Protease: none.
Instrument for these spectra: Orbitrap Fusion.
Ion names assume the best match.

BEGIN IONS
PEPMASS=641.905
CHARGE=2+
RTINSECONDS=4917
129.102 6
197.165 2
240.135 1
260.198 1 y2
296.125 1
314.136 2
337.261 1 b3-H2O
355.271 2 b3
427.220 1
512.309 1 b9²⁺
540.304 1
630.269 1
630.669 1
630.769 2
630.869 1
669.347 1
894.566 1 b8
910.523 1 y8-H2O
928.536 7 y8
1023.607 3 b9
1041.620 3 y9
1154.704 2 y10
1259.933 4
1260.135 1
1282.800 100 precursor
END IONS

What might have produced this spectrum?
KLLPDTILEKL - high, 99%

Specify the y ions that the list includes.
y2, y8, y9 and y10.

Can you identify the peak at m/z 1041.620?
The ion y9 gives the peak at m/z 1041.620; it corresponds to the last 9 residues (LPDTILEKL), charge 1+.